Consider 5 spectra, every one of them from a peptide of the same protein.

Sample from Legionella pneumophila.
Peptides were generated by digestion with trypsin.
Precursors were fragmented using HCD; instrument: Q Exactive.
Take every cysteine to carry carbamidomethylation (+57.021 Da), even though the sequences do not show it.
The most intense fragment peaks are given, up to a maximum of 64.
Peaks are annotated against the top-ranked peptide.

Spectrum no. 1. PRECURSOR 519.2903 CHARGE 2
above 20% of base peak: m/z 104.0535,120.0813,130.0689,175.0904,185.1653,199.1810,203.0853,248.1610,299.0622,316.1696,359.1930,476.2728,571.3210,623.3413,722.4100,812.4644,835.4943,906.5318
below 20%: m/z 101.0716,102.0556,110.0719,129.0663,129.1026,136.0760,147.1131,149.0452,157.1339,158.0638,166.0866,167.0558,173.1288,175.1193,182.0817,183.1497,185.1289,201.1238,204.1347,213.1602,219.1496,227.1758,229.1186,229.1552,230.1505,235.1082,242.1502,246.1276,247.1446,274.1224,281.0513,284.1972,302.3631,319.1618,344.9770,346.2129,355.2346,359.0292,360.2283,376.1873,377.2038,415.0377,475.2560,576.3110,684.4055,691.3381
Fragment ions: y1+ +K 147.1131, y2+ +T 248.1610, y3+ +E 377.2038, y4+ +V 476.2728, y5+ +F 623.3413, y6+ +V 722.4100, y7+ +I 835.4943, y8+ +A 906.5318, b2+ +MA 203.0853, b3+ +I 316.1696, y1-H2O+ 129.1026, y2-H2O+ 230.1505, y3-H2O+ 359.1930, a2+ 175.0904, int(AI-CO) 157.1339, int(AI) 185.1289, int(IV-CO) 185.1653, int(VE-CO) 201.1238, int(IV) 213.1602, int(VF-CO) 219.1496, int(VE) 229.1186, int(VF) 247.1446, int(AIV) 284.1972, int(VFV) 346.2129, int(IVF) 360.2283, int(FVE) 376.1873, int(VFVE) 475.2560, Imm-E 102.0556, Imm-M 104.0535, Imm-F 120.0813
Putative peptide: MAIVFVETK (secure, 99%)
Apparently also in the isolation window: IIQLPEGLR, 2+, precursor 519.82. Ions: y1+ 175.1193, b2+ 227.1758, b3+ 355.2346, y5+ 571.3210, y6+ 684.4055, y7+ 812.4644

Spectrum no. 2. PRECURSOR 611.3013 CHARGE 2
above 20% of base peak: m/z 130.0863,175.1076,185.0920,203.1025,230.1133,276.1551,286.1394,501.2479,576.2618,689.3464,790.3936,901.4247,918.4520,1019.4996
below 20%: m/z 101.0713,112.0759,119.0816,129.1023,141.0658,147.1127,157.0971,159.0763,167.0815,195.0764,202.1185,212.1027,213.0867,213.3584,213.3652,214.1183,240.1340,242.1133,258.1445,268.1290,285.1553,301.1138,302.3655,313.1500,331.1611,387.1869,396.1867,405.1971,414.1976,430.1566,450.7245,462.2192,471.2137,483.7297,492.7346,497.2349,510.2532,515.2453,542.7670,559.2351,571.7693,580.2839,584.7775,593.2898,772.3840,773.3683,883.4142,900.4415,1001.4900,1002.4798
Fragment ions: y1+ +K 147.1127, y2+ +E 276.1551, y3+ +E 405.1971, y4+ +G 462.2192, y5+ +N 576.2618, y6+ +I 689.3464, y7+ +T 790.3936, y8+ +Q 918.4520, y9+ +T 1019.4996, y9++ 510.2532, b2+ +TT 203.1025, y1-H2O+ 129.1023, y1-NH3+ 130.0863, y2-H2O+ 258.1445, y3-H2O+ 387.1869, y5-NH3+ 559.2351, y7-H2O+ 772.3840, y7-NH3+ 773.3683, y8-H2O+ 900.4415, y8-NH3+ 901.4247, y8-H2O++ 450.7245, y9-H2O+ 1001.4900, y9-NH3+ 1002.4798, y9-H2O++ 501.2479, b2-H2O+ 185.0920, b3-H2O+ 286.1394, b4-H2O+ 414.1976, b5-H2O+ 515.2453, a2+ 175.1076, int(TQ-CO) 202.1185, int(TQ-H2O) 212.1027, int(TQ) 230.1133, int(ING) 285.1553, int(NGE) 301.1138, int(TTQ-H2O) 313.1500, int(TTQ) 331.1611, int(NGEE) 430.1566, Imm-Q 101.0713
Putative peptide: TTTQTINGEEK (secure, 99%)

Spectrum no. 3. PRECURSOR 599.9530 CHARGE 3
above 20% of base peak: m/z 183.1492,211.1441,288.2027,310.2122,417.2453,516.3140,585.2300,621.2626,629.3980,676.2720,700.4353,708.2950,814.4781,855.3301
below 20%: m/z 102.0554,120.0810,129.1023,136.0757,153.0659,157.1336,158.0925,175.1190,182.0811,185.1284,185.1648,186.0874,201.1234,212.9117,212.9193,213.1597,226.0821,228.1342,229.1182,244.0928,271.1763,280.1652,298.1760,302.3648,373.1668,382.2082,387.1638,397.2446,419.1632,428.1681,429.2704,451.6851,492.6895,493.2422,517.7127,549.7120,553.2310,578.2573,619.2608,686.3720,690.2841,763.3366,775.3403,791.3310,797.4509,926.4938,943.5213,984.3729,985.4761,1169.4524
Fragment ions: y1+ +R 175.1190, y2+ +L 288.2027, y3+ +E 417.2453, y4+ +V 516.3140, y5+ +L 629.3980, y6+ +A 700.4353, y7+ +N 814.4781, y8+ +E 943.5213, b5+ 621.2626, b6+ +S 708.2950, b7+ +M[Oxidation] 855.3301, b7++ 428.1681, b8+ +E 984.3729, b8++ 492.6895, b9++ +N 549.7120, b10+ +A 1169.4524, b10++ 585.2300, y1-NH3+ 158.0925, y2-NH3+ 271.1763, y7-NH3+ 797.4509, y8-NH3+ 926.4938, b6-H2O+ 690.2841, b7-CH4SO+ 791.3310, b7-H2O++ 419.1632, int(AL-CO) 157.1336, int(AL) 185.1284, int(LV-CO) 185.1648, int(NA) 186.0874, int(VE-CO) 201.1234, int(LV) 213.1597, int(EN-H2O) 226.0821, int(VE) 229.1182, int(EN) 244.0928, Imm-E 102.0554, Imm-F 120.0810
Putative peptide: FRDSDSM[Oxidation]ENALVELR (secure, 99%)

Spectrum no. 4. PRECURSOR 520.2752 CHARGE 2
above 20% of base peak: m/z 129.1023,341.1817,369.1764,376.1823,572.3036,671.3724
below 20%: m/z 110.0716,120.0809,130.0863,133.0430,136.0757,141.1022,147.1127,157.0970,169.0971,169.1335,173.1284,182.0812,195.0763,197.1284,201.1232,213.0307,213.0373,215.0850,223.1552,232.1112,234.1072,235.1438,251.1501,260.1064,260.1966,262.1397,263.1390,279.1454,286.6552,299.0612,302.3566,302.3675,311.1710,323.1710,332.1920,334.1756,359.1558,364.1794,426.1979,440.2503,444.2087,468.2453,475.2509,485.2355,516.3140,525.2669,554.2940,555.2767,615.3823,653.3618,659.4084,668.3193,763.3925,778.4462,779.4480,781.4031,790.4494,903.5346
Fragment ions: y1+ +K 147.1127, y2+ +D 262.1397, y3+ +N 376.1823, y4+ +V 475.2509, y5+ +P 572.3036, y5++ 286.6552, y6+ +V 671.3724, b4+ 369.1764, b5+ +V 468.2453, y1-H2O+ 129.1023, y1-NH3+ 130.0863, y3-NH3+ 359.1558, y5-H2O+ 554.2940, y5-NH3+ 555.2767, y6-H2O+ 653.3618, b2-H2O+ 195.0763, a4+ 341.1817, a5+ 440.2503, int(GV) 157.0970, int(VP-CO) 169.1335, int(VP) 197.1284, int(PVN) 311.1710, int(PVND) 426.1979
Putative peptide: [Gln->pyro-Glu]-QTGVVPVNDK (secure, 99%)

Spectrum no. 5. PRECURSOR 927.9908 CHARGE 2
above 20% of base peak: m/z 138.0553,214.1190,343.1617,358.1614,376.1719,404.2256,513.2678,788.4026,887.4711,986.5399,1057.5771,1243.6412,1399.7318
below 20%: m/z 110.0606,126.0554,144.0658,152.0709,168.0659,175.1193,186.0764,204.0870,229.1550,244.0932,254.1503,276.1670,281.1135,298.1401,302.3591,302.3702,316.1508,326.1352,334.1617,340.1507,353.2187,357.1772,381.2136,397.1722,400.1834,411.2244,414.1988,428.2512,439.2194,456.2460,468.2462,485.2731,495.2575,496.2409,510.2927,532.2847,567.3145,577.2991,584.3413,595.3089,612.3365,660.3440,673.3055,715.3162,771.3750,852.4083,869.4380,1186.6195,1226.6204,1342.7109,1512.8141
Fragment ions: y1+ +R 175.1193, y2+ +T 276.1670, y4+ +GA 404.2256, y5+ +Q 532.2847, y6+ +Q 660.3440, y7+ +Q 788.4026, y8+ +V 887.4711, y9+ +V 986.5399, y10+ +A 1057.5771, y11+ +E 1186.6195, y12+ +G 1243.6412, y13+ +V 1342.7109, y14+ +G 1399.7318, y15+ +L 1512.8141, b2+ +VN 214.1190, b3+ +E 343.1617, b4+ +L 456.2460, b5+ +G 513.2678, b6+ +V 612.3365, b9+ +GEA 869.4380, y7-NH3+ 771.3750, y12-NH3+ 1226.6204, b3-NH3+ 326.1352, b4-NH3+ 439.2194, b5-H2O+ 495.2575, b5-NH3+ 496.2409, b6-NH3+ 595.3089, b9-NH3+ 852.4083, a4+ 428.2512, a5+ 485.2731, a6+ 584.3413, int(NE) 244.0932, int(NEL) 357.1772, int(NELG) 414.1988
Putative peptide: VNELGVGEAVVQQQGATR (secure, 98%)

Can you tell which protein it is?
Protein translocase subunit SecD (secD, A0A128WSD9).

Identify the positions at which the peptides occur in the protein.
FRDSDSMENALVELR (179-193), VNELGVGEAVVQQQGATR (238-255), QTGVVPVNDK (295-304), MAIVFVETK (366-374), TTTQTINGEEK (375-385).

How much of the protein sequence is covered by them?
Sequence coverage is 10% (63 of 618 residues).